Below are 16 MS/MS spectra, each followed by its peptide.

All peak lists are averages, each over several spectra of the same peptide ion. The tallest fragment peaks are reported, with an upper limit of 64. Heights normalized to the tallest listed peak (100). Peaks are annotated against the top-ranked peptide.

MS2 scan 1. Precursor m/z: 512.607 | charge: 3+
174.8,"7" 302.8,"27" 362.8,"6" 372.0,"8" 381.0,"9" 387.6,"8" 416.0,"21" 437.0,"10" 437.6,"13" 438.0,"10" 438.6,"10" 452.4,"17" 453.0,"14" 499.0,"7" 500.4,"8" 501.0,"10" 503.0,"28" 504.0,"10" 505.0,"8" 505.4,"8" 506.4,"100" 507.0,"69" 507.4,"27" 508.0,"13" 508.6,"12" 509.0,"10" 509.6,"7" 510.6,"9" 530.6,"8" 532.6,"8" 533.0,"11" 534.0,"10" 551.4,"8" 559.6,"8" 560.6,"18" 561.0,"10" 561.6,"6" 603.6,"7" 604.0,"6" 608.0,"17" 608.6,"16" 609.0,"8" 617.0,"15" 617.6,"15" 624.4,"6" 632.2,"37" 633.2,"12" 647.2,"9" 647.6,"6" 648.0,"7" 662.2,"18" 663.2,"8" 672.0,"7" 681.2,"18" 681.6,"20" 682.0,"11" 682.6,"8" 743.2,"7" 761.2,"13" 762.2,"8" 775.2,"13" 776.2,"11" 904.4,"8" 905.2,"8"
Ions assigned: 506.4 -> precursor-H2O+++; 632.2 -> y5; 503.0 -> y4; 302.8 -> y2; 416.0 -> y3; 662.2 -> b6; 560.6 -> b10++; 681.2 -> b12++; 452.4 -> b8++; 617.0 -> b11++; 761.2 -> y6; 775.2 -> b7; 437.6 -> y7++; 633.2 -> y5 M+1; 533.0 -> b5; 504.0 -> y4 M+1; 381.0 -> y6++; 663.2 -> b6 M+1; 904.4 -> b8; 762.2 -> y6 M+1; 743.2 -> y6-H2O; 174.8 -> y1; 647.6 -> y11++; 604.0 -> y10++
Hits:
* KLSGFEIEESIQR, confident
Mods: none | Residues the ladder does not order: K1-L2, G4-F5

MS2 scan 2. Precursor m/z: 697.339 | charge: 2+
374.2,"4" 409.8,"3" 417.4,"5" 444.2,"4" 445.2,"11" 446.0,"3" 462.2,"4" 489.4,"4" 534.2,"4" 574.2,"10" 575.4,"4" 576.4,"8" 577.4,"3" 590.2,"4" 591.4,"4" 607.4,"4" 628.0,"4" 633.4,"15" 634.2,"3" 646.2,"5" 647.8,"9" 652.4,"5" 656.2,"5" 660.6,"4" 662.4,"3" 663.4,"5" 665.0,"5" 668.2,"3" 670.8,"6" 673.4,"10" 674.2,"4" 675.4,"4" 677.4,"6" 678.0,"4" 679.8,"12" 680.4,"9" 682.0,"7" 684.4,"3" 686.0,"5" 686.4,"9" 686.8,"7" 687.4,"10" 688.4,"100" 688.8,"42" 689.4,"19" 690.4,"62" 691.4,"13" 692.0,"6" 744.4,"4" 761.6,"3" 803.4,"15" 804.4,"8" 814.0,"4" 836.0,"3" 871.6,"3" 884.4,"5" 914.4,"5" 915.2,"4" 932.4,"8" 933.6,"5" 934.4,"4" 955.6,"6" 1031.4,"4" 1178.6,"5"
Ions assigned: 688.4 -> precursor-H2O++; 690.4 -> y7; 633.4 -> y6; 803.4 -> y8; 691.4 -> y7 M+1; 445.2 -> b4-NH3; 687.4 -> b6-NH3; 673.4 -> y7-NH3; 574.2 -> b5-NH3; 686.4 -> b6-H2O; 932.4 -> y9; 576.4 -> y5; 804.4 -> y8 M+1; 1178.6 -> y11; 933.6 -> y9 M+1; 591.4 -> b5; 744.4 -> b7-NH3; 444.2 -> b4-H2O; 489.4 -> y4; 374.2 -> y3; 462.2 -> b4; 761.6 -> b7; 577.4 -> y5 M+1
Hits:
* QSFVEIGGSDAQR, confident
Mods: none | Residues the ladder does not order: Q1-S2, F3-V4, A11-R13

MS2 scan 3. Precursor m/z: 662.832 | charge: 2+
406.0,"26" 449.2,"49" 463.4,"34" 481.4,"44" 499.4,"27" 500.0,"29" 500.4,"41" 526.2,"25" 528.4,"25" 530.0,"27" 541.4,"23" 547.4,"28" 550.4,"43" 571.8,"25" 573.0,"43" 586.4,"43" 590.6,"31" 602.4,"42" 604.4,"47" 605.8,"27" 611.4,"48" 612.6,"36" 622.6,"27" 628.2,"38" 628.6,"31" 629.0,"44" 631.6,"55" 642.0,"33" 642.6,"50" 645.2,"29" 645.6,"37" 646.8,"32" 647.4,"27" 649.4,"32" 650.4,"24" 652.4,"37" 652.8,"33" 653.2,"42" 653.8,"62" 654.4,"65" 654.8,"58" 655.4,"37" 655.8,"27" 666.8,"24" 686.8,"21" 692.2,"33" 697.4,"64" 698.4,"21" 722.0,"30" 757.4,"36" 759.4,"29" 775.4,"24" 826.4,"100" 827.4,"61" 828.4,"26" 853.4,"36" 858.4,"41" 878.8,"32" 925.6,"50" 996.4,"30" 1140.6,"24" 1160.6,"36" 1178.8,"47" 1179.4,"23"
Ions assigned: 826.4 -> y7; 697.4 -> y6; 653.8 -> precursor-H2O++; 827.4 -> y7 M+1; 925.6 -> y8; 449.2 -> y4; 1178.8 -> b12; 550.4 -> y5; 463.4 -> y8++; 996.4 -> y9; 499.4 -> b6; 775.4 -> b8; 1140.6 -> y11; 698.4 -> y6 M+1
Hits:
* ALGSAVEFTC(+57.02)AAK, confident
Mods: carbamidomethylation on C10 | Residues the ladder does not order: A1-L2, G3-S4, C10-A12

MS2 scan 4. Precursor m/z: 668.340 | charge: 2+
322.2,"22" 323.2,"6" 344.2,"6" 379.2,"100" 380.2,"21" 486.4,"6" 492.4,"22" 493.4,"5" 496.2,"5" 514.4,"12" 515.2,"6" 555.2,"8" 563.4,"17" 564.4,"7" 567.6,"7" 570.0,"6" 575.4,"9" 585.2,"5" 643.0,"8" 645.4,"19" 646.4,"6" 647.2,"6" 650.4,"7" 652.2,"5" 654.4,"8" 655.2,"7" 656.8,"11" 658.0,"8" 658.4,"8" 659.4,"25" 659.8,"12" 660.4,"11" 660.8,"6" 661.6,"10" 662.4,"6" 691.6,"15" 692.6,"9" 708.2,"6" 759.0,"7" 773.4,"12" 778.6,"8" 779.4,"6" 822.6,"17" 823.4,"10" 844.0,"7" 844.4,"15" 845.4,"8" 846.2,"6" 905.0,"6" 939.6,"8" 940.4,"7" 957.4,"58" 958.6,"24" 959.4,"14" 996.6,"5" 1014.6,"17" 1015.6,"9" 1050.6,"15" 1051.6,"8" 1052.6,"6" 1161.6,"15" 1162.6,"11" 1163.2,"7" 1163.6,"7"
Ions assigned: 379.2 -> y3; 957.4 -> b9; 659.4 -> precursor-H2O++; 958.6 -> b9 M+1; 322.2 -> y2; 492.4 -> y4; 380.2 -> y3 M+1; 645.4 -> b6; 822.6 -> y7; 563.4 -> y5; 1014.6 -> b10; 1161.6 -> b11; 844.4 -> b8; 1050.6 -> y9; 514.4 -> b5; 773.4 -> b7; 1162.6 -> b11 M+1; 823.4 -> y7 M+1; 1015.6 -> b10 M+1; 575.4 -> y10++; 845.4 -> b8 M+1; 1051.6 -> y9 M+1; 939.6 -> b9-H2O; 564.4 -> y5 M+1; 646.4 -> b6 M+1; 486.4 -> a5; 493.4 -> y4 M+1; 996.6 -> b10-H2O
Hits:
* DAVDLMQALGFR, confident
Mods: none | Residues the ladder does not order: D1-A2, D4-L5

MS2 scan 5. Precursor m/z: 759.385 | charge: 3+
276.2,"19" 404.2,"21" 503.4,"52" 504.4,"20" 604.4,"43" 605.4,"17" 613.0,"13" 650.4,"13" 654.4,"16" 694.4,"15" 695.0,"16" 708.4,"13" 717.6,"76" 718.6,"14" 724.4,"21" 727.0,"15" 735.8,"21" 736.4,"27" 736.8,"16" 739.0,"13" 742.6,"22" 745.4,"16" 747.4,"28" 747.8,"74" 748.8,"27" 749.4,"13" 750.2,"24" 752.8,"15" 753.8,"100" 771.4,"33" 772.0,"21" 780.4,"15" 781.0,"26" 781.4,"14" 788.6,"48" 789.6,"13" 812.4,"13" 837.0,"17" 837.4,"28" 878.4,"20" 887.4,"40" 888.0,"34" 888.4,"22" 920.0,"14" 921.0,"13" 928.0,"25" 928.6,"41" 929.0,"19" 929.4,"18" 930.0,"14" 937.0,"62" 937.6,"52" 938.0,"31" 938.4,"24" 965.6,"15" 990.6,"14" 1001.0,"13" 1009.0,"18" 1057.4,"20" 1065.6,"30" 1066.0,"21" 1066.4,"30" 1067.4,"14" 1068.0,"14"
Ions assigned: 753.8 -> precursor-H2O+++; 717.6 -> y6; 937.0 -> y17++; 503.4 -> y4; 788.6 -> y7; 604.4 -> y5; 887.4 -> b17++; 1065.6 -> b20++ or y19-H2O++; 724.4 -> y13++; 404.2 -> b4; 504.4 -> y4 M+1; 276.2 -> b3; 1009.0 -> b19++; 605.4 -> y5 M+1; 837.0 -> b16++; 694.4 -> b13++; 780.4 -> b15++; 718.6 -> y6 M+1; 990.6 -> y9; 789.6 -> y7 M+1
Hits:
* GAFQPDNVDLTQTTAITNELK, confident
Mods: none | Residues the ladder does not order: G1-F3, P5-V8, D9-Q12, N18-E19, L20-K21

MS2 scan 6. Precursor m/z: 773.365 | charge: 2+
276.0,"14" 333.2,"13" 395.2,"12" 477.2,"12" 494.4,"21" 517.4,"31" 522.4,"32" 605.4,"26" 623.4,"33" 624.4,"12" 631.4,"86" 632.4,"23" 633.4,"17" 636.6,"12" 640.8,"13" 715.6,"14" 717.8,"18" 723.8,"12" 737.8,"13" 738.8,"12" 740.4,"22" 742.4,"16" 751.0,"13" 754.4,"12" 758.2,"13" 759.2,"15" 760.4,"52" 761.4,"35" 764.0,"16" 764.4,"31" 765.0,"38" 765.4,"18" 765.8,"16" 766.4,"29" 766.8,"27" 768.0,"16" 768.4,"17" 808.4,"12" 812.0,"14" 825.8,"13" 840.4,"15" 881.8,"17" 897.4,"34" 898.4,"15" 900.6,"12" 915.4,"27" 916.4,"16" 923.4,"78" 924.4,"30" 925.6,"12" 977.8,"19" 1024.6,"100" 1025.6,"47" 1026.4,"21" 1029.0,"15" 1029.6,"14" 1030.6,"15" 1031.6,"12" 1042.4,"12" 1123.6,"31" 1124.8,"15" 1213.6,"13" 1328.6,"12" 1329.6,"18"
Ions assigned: 1024.6 -> y9; 631.4 -> y6; 923.4 -> y8; 760.4 -> y7; 1025.6 -> y9 M+1; 897.4 -> b8-H2O; 623.4 -> b6; 522.4 -> b5; 517.4 -> y5; 1123.6 -> y10; 764.4 -> precursor-H2O++; 924.4 -> y8 M+1; 915.4 -> b8; 605.4 -> b6-H2O; 632.4 -> y6 M+1; 494.4 -> a5; 768.4 -> b7-H2O; 742.4 -> y7-H2O; 916.4 -> b8 M+1; 898.4 -> b8-H2O M+1; 1029.6 -> b9; 276.0 -> b3; 333.2 -> y3; 1213.6 -> b11; 1328.6 -> b12; 395.2 -> a4; 624.4 -> b6 M+1
Hits:
* GFAFVTYENPSDAK, confident
Mods: none | Residues the ladder does not order: G1-A3, P10-S11, A13-K14

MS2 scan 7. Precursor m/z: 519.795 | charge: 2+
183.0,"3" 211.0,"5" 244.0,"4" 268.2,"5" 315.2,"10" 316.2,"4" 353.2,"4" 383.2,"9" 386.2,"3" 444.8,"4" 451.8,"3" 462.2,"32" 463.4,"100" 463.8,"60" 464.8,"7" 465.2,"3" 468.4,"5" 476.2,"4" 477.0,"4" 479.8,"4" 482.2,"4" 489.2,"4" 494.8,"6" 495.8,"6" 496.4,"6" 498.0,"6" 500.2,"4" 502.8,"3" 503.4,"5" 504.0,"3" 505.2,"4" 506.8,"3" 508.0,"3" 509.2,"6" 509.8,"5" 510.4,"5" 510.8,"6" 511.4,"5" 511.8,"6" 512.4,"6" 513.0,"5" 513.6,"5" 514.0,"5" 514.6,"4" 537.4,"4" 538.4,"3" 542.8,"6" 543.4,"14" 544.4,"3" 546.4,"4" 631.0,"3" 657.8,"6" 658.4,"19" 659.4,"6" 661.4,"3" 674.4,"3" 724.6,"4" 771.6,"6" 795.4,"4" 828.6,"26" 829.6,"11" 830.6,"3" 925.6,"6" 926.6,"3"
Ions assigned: 463.4 -> y9++; 828.6 -> y8; 658.4 -> y6; 543.4 -> y5; 829.6 -> y8 M+1; 315.2 -> y3; 771.6 -> y7; 925.6 -> y9; 496.4 -> b5; 659.4 -> y6 M+1; 268.2 -> b3; 795.4 -> b8; 724.6 -> b7; 926.6 -> y9 M+1; 544.4 -> y5 M+1
Hits:
* LPGLDVEAPK, confident
Mods: none | Residues the ladder does not order: V6-E7, P9-K10

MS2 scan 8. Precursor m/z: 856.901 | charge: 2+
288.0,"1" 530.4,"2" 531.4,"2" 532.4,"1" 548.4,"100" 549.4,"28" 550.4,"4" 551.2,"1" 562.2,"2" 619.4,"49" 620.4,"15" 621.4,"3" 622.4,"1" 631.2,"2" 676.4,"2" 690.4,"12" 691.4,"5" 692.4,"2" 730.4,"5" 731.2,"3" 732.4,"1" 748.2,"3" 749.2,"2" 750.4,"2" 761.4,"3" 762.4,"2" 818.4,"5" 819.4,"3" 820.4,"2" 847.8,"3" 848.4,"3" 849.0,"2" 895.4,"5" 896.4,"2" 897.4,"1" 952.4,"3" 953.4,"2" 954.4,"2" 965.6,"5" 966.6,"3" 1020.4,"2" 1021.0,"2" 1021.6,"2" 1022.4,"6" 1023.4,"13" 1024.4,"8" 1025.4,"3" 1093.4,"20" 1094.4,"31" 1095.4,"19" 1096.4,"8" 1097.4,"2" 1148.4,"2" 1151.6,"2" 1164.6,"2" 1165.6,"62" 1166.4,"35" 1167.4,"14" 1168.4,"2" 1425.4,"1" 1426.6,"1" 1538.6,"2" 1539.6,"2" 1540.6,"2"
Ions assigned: 548.4 -> y4; 1165.6 -> b12; 619.4 -> y5; 1166.4 -> b12 M+1; 1094.4 -> b11; 549.4 -> y4 M+1; 1095.4 -> b11 M+1; 620.4 -> y5 M+1; 1023.4 -> b10; 690.4 -> y6; 1024.4 -> b10 M+1; 730.4 -> b7-H2O; 965.6 -> y9; 818.4 -> y8; 895.4 -> b8; 691.4 -> y6 M+1; 748.2 -> b7; 952.4 -> b9; 966.6 -> y9 M+1; 819.4 -> y8 M+1; 761.4 -> y7; 896.4 -> b8 M+1; 1538.6 -> b15; 1539.6 -> b15 M+1; 749.2 -> b7 M+1; 953.4 -> b9 M+1
Hits:
* (+42.01)-GDAEM(+15.99)SVFGAAAPYLR, confident
Mods: acetylation on the N-terminus and oxidation on M5 | Residues the ladder does not order: G1-V7, P13-L15

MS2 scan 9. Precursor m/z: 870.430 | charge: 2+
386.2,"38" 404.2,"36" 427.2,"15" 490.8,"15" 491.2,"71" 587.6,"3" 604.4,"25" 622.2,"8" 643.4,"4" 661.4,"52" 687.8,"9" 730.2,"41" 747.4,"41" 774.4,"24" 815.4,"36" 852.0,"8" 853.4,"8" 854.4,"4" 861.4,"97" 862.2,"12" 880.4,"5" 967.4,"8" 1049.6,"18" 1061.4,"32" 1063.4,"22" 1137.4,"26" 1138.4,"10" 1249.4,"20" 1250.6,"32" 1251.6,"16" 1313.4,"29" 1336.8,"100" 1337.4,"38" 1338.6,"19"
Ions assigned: 1336.8 -> b13; 491.2 -> y4; 661.4 -> y6; 730.2 -> b7-H2O; 386.2 -> y3-H2O; 404.2 -> y3; 1061.4 -> b10-H2O; 1313.4 -> y12; 604.4 -> y5; 774.4 -> y7; 1249.4 -> b12; 427.2 -> b4; 643.4 -> y6-H2O
Hits:
* (+42.01)-ADVVSSFMSIGLSEQK, probable
Mods: acetylation on the N-terminus | Residues the ladder does not order: A1-V4, S5-S9, E14-K16

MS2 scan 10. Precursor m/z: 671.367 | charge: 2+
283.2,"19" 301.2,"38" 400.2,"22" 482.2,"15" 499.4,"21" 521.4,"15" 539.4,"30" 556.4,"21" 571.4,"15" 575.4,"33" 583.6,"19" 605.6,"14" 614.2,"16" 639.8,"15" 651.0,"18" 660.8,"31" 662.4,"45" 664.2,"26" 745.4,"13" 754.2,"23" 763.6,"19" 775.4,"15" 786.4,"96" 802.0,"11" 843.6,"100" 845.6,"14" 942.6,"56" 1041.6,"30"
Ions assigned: 843.6 -> y9; 786.4 -> y8; 942.6 -> y10; 662.4 -> precursor-H2O++; 301.2 -> b3; 575.4 -> y6-NH3; 539.4 -> b6-NH3; 1041.6 -> y11; 400.2 -> b4; 556.4 -> b6; 499.4 -> b5; 283.2 -> b3-H2O; 482.2 -> b5-NH3; 521.4 -> y5; 605.6 -> y13-H2O++
Hits:
* NSVVVGPPAAGAFR, probable
Mods: none | Residues the ladder does not order: N1-V3, P7-A9, A10-R14

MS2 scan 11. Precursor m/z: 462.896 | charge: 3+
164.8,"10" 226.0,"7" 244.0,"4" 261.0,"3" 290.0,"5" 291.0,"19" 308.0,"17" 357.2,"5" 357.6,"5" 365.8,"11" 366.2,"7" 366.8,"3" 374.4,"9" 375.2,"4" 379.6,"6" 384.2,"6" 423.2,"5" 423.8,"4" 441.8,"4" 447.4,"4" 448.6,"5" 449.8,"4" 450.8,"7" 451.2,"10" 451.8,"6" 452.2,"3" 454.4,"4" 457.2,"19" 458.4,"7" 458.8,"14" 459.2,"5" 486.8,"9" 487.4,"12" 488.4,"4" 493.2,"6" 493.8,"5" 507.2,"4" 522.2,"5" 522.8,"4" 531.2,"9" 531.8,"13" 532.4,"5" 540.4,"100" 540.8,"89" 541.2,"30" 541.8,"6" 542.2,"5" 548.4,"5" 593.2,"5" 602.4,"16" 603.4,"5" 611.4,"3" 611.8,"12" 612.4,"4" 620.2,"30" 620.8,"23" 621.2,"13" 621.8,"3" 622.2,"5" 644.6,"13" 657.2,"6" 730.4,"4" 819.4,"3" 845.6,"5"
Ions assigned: 540.4 -> y9++; 620.2 -> y10++; 457.2 -> precursor-H2O+++; 308.0 -> b2; 602.4 -> y5; 458.8 -> y8++; 487.4 -> y4; 365.8 -> y6++; 374.4 -> y3; 657.2 -> b5; 845.6 -> y7; 603.4 -> y5 M+1; 730.4 -> y6; 488.4 -> y4 M+1
Hits:
* FC(+57.02)YADKDLLNK, confident
Mods: carbamidomethylation on C2 | Residues the ladder does not order: L9-K11

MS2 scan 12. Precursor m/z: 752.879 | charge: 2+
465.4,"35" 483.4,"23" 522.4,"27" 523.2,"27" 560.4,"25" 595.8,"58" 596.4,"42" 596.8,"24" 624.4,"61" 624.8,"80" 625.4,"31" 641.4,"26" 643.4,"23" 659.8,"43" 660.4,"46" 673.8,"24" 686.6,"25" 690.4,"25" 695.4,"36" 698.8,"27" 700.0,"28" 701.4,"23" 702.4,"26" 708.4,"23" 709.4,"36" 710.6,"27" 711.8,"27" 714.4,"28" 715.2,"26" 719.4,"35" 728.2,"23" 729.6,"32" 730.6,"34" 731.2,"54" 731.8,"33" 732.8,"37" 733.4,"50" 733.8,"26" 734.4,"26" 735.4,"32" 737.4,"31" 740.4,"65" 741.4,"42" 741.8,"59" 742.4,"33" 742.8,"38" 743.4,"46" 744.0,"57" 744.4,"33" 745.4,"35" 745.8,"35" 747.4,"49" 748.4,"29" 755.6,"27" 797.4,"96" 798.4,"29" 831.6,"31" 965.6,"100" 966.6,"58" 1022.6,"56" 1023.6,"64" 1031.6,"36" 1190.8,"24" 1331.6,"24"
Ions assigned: 965.6 -> y11; 797.4 -> y9; 740.4 -> y8; 624.4 -> y15++; 595.8 -> y14++; 966.6 -> y11 M+1; 744.0 -> precursor-H2O++; 1022.6 -> y12; 659.8 -> y16++; 798.4 -> y9 M+1; 522.4 -> b7-H2O; 690.4 -> b9-H2O; 1190.8 -> y14; 483.4 -> b6 or y11++; 708.4 -> b9; 643.4 -> y7
Hits:
* GEAGPAGPAGPSGPAGVR, probable
Mods: none | Residues the ladder does not order: G1-E2, P5-A6, P8-A9, S12-R18

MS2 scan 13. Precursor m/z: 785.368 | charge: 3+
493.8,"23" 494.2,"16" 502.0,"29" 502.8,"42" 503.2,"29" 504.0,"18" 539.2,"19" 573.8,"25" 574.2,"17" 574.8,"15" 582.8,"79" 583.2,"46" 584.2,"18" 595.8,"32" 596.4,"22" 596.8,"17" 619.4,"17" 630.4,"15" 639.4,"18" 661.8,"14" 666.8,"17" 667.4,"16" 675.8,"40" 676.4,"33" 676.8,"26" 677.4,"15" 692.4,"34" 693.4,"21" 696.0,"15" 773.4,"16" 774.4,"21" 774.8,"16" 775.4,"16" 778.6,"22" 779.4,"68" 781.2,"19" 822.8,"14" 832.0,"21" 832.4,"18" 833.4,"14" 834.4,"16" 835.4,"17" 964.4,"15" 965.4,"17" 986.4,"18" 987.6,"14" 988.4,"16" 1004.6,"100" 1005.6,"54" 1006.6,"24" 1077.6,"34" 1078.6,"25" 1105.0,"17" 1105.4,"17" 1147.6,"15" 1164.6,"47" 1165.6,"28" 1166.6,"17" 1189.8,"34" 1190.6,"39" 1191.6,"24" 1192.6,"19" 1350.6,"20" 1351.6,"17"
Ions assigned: 1004.6 -> y9; 582.8 -> y10++; 779.4 -> precursor-H2O+++; 1005.6 -> y9 M+1; 1164.6 -> y10; 502.8 -> y9++; 675.8 -> b11++; 1190.6 -> b10; 692.4 -> y6; 1077.6 -> b9; 595.8 -> b10++; 1165.6 -> y10 M+1; 1078.6 -> b9 M+1; 1191.6 -> b10 M+1; 832.0 -> b14++; 1350.6 -> b11; 639.4 -> y11++; 1351.6 -> b11 M+1; 835.4 -> b7; 1147.6 -> y10-NH3; 696.0 -> y12++
Hits:
* DLKSEDFELIC(+57.02)PNTPDTTMK, probable
Mods: carbamidomethylation on C11 | Residues the ladder does not order: D1-F7, P12-T14, P15-K20

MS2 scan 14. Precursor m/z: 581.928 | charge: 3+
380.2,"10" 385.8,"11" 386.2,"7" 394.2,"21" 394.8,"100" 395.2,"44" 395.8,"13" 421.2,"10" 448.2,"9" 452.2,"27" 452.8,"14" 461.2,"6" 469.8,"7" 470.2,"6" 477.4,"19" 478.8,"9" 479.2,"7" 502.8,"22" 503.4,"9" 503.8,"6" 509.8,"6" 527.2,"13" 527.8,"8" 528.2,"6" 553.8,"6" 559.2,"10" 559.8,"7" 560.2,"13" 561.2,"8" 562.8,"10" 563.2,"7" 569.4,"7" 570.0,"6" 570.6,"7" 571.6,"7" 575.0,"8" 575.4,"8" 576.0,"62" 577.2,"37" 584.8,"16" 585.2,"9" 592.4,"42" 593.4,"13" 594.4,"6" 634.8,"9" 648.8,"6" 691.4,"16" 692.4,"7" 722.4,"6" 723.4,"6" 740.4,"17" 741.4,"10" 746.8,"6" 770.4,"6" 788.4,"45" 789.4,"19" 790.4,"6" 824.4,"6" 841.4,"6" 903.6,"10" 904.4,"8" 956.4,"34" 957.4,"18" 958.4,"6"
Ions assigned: 394.8 -> y8++; 576.0 -> precursor-H2O+++; 788.4 -> y8; 592.4 -> y6; 956.4 -> b8; 452.2 -> y9++; 502.8 -> y10++; 477.4 -> y5; 789.4 -> y8 M+1; 957.4 -> b8 M+1; 740.4 -> b6; 691.4 -> y7; 527.2 -> b9++; 593.4 -> y6 M+1; 560.2 -> b5-NH3; 559.2 -> b5-H2O; 903.6 -> y9; 741.4 -> b6 M+1; 448.2 -> b4; 478.8 -> b8++; 692.4 -> y7 M+1; 841.4 -> b7; 824.4 -> b7-NH3
Hits:
* ADNFEYTDPVDGSVSK, confident
Mods: none | Residues the ladder does not order: A1-F4, E5-Y6, G12-K16

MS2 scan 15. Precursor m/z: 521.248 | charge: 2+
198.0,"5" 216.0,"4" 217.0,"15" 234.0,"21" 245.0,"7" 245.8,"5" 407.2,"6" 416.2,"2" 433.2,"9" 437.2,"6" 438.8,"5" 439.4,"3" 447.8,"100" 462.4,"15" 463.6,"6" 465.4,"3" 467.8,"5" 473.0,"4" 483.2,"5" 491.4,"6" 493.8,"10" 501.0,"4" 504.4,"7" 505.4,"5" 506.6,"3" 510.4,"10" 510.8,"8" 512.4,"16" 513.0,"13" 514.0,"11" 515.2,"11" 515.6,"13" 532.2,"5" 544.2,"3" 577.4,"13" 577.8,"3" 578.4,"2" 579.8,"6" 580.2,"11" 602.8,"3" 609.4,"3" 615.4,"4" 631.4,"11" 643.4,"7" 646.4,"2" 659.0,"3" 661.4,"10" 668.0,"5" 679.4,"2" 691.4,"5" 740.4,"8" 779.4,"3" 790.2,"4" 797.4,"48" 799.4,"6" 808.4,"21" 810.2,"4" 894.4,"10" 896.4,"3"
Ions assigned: 447.8 -> y8++; 797.4 -> y7; 234.0 -> y2; 808.4 -> b7; 512.4 -> precursor-H2O++; 462.4 -> y4; 217.0 -> a2 or y2-NH3; 577.4 -> y5; 580.2 -> b5; 661.4 -> b6-H2O; 894.4 -> y8; 740.4 -> y6; 779.4 -> y7-H2O; 465.4 -> b4; 679.4 -> b6
Hits:
* FPGYDVESK, confident
Mods: none | Residues the ladder does not order: S8-K9

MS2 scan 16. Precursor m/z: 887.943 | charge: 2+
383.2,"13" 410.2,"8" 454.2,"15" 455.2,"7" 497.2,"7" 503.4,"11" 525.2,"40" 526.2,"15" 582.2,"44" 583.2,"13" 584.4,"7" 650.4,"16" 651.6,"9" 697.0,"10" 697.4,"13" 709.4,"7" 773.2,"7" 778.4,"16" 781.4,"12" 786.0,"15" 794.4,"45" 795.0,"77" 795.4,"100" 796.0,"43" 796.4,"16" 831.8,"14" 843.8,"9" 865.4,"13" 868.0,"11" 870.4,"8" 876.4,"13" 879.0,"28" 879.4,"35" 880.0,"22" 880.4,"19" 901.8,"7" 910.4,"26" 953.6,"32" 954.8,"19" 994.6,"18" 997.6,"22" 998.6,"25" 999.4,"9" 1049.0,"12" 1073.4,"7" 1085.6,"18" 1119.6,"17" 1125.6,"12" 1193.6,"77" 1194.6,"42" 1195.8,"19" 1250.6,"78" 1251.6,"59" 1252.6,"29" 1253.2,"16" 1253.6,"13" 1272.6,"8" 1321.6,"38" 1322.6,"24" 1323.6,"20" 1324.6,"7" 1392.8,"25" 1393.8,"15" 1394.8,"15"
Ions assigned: 795.4 -> y15++; 1250.6 -> y11; 1193.6 -> y10; 1251.6 -> y11 M+1; 582.2 -> b7; 1194.6 -> y10 M+1; 525.2 -> b6; 1321.6 -> y12; 879.4 -> precursor-H2O++; 910.4 -> y7; 1392.8 -> y13; 1322.6 -> y12 M+1; 994.6 -> b11; 778.4 -> b9; 650.4 -> y5; 1393.8 -> y13 M+1; 454.2 -> b5; 526.2 -> b6 M+1; 865.4 -> b10; 383.2 -> b4; 583.2 -> b7 M+1; 781.4 -> y6; 1125.6 -> b12; 503.4 -> y4; 697.0 -> y13++; 1272.6 -> b13; 497.2 -> a6
Hits:
* ADPVAAGPVSEMFNTIR, confident
Mods: none | Residues the ladder does not order: A1-D2, P3-V4, P8-V9, N14-R17

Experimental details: Species of origin: Danio rerio. The fragmentation method was CID. The fragment scans are low resolution (about ±0.5 m/z).